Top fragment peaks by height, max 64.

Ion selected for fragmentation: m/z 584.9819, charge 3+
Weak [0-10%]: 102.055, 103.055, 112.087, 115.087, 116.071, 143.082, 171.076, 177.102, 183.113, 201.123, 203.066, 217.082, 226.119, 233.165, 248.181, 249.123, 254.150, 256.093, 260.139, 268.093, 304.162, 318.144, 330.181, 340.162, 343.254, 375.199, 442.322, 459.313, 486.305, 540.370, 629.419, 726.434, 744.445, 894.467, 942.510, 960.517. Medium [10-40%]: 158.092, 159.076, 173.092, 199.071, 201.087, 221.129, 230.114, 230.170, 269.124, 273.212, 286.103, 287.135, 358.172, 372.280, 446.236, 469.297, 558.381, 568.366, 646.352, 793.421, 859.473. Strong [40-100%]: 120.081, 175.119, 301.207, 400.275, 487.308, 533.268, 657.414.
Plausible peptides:
- [+229.1629]-AVSVASDTFISAAER (0.99)
Molecular formula: C73[13C]4H126N19[15N]O26
Monoisotopic mass: 1751.9257 Da
Precursor mass error: -1.0 ppm
Matched intensity: 85%
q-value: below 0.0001
From protein: Proteasome subunit beta type-1 (Prosbeta6, P40304)
Position in protein: 193-207
Species: Drosophila melanogaster
Neutral mass: 1751.924 Da
Order not fixed by the main ion series: V4-A5
Fragment annotation:
487.308 b3
120.081 F immonium
533.268 y5
175.119 y1
400.275 b2
301.207 b1
657.414 b5
469.297 b3-H2O
646.352 y6
230.170 intact tag
859.473 b7
159.076 int. AS
446.236 y4
568.366 b4-H2O
201.087 int. AE
273.212 a1
158.092 y1-NH3
793.421 y7
221.129 int. TF-CO
287.135 y2-NH3
358.172 y3-NH3
372.280 a2
199.071 int. DT-H2O
230.114 int. SAA
173.092 int. AE-CO
744.445 b6
459.313 a3
942.510 b8-H2O
375.199 y3
112.087 R-NH3 immonium
183.113 int. IS-H2O
203.066 int. SD
726.434 b6-H2O
217.082 int. DT
115.087 int. AA-CO
143.082 int. AA
304.162 y2
249.123 int. TF
201.123 int. IS
102.055 E immonium
894.467 y8
960.517 b8
629.419 a5

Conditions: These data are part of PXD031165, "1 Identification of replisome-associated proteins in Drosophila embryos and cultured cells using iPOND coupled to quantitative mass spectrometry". Sample species: Drosophila melanogaster. EdU pulse (about 10 min) or thymidine chase (30 min), formaldehyde fixation, click biotinylation, streptavidin capture; trypsin digestion, TMT10plex labelling, MudPIT LC-MS/MS on Exploris 480 (embryos) or Q Exactive HF (S2 cells), Proteome Discoverer search results. Sample conditions: material: whole embryos; time: 3-5 h after egg laying (post-MZT); extract: iPOND streptavidin pull-down of EdU-labelled nascent chromatin; multiplexed conditions: EdU pulse and thymidine chase replicates. Proteolysis was carried out with trypsin. Fragment ions were generated by HCD.